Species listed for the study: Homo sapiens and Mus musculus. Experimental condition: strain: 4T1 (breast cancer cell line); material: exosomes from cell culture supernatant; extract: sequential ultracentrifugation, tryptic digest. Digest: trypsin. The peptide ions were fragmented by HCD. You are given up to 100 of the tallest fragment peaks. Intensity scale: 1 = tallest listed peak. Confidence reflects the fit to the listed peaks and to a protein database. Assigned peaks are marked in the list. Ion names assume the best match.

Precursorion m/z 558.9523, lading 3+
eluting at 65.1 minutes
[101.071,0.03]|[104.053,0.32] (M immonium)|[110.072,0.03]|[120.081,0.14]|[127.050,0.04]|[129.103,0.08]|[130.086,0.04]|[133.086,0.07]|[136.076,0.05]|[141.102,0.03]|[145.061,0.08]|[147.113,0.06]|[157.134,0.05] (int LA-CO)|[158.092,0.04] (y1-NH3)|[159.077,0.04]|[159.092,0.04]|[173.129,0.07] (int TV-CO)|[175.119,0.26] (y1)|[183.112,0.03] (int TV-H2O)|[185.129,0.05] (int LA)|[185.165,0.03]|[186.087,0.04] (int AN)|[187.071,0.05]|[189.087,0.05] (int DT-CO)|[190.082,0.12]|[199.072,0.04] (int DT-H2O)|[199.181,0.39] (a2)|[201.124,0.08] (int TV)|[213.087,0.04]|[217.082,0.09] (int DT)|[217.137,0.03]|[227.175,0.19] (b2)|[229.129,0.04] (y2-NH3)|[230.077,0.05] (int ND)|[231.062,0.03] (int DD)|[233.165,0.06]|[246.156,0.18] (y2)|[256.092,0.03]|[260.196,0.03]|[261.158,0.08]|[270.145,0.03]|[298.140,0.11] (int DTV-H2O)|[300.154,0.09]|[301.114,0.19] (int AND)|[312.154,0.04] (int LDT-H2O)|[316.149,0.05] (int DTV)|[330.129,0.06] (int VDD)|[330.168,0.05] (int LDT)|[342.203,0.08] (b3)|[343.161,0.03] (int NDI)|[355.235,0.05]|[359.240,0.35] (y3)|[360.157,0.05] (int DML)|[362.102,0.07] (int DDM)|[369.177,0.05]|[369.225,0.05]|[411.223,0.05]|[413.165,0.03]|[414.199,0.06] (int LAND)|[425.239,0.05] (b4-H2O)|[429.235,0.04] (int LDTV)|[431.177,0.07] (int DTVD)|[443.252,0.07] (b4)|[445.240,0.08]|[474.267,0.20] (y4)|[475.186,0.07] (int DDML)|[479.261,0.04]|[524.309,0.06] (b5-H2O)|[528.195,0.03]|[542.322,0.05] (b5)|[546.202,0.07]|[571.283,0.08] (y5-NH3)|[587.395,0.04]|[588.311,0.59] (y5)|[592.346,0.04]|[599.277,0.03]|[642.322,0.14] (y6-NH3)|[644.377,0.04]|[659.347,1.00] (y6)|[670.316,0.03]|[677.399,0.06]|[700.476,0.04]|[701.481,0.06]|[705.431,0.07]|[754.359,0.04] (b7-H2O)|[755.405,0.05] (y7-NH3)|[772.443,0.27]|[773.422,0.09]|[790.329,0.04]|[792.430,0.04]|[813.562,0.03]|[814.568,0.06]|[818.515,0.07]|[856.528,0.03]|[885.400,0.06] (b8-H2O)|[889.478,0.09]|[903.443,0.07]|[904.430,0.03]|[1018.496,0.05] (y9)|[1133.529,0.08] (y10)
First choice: LLDTVDDMLANDIAR
P(correct): 99%
Molecular formula: C70H119N19O26S
Precursor mass error: +3.4 ppm
Bonds covered: 11 of 14
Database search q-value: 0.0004
Measured neutral mass: 1673.835 Da
Stretches of unproven order: D7-L9
Probably mixed in: DALLLIFANK, 2+, precursor 559.34. Ions: y1 147.11, b2 187.07, y2 261.16, b3 300.15, y4 479.26, y5 592.35, y6 705.43, y7 818.52